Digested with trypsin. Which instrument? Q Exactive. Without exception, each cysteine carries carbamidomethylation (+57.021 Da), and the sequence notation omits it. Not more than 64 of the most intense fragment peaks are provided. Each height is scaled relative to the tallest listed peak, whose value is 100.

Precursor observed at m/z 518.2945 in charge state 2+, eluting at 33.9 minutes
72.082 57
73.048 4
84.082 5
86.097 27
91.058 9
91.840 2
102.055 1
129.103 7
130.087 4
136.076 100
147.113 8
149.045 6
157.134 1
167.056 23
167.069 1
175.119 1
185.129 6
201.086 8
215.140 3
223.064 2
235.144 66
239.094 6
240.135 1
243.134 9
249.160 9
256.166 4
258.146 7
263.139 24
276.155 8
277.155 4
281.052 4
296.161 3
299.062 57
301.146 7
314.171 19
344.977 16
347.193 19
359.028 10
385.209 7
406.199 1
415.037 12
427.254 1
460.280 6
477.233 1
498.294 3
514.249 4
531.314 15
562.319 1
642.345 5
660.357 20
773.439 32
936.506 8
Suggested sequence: VYIEALAEK
Confidence in the match: high
Monoisotopic mass: 1034.5648 Da | Error: +9.3 ppm | Bonds covered: 8 of 8 | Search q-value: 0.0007 | Neutral mass: 1034.574 Da
Ion assignments: 72.082 imm. V; 84.082 imm. K-NH3; 86.097 imm. L/I; 102.055 imm. E; 129.103 y_1-H2O; 130.087 y_1-NH3; 136.076 imm. Y; 147.113 y_1; 157.134 AL-CO internal; 185.129 AL internal; 201.086 EA internal; 215.140 IE-CO internal; 235.144 a_2; 243.134 IE internal; 249.160 YI-CO internal; 256.166 ALA internal; 258.146 y_2-H2O; 263.139 b_2; 276.155 y_2; 277.155 YI internal; 296.161 IEA-H2O internal; 314.171 IEA internal; 347.193 y_3; 385.209 EALA internal; 406.199 YIE internal; 427.254 IEAL internal; 460.280 y_4; 477.233 YIEA internal; 531.314 y_5; 642.345 y_6-H2O; 660.357 y_6; 773.439 y_7; 936.506 y_8